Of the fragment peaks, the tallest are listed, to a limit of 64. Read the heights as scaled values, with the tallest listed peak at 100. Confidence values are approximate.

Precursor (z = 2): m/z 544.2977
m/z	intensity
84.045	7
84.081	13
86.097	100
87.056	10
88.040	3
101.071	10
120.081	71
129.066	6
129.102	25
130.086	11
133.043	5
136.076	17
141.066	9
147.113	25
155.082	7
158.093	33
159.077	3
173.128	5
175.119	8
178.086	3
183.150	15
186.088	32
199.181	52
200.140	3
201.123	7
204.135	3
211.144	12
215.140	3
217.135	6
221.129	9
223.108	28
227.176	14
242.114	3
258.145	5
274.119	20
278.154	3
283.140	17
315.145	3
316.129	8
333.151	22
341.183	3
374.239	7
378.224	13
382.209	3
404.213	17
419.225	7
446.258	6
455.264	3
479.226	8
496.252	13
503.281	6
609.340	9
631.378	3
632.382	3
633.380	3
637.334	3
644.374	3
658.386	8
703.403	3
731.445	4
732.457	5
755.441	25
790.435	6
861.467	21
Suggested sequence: NAFPGQVNIK - confident
PTMs: none
Molecular formula: C49H78N14O14
Monoisotopic mass: 1086.5822 Da
Mass error: -1.2 ppm
Explained intensity: 57%
Backbone bonds with an ion: 5 of 9
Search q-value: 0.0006
Protein's organism: Felis catus
Neutral mass: 1086.581 Da
Residues the ladder does not order: N1-A2, G5-V7, N8-I9
Annotated peaks: 147.11 is y1 | 374.24 is y3 | 658.39 is y6 | 755.44 is y7 | 378.22 is y7^2 | 186.09 is b2 | 333.15 is b3 | 129.10 is y1-H2O | 130.09 is y1-NH3 | 315.15 is b3-H2O | 316.13 is b3-NH3 | 87.06 is a1 | 158.09 is a2 | 155.08 is internal PG | 283.14 is internal PGQ | 382.21 is internal PGQV | 455.26 is internal QVNI | 496.25 is internal PGQVN | 84.05 is Q-NH3 immonium | 84.08 is K-NH3 immonium | 86.10 is L/I immonium | 101.07 is Q immonium | 120.08 is F immonium

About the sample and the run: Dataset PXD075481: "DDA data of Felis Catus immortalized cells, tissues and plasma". Biological source: Felis catus. The sample: material: brain tissue; health: healthy. For digestion, trypsin was used. Mass spectrometer Q Exactive HF, fragmentation HCD.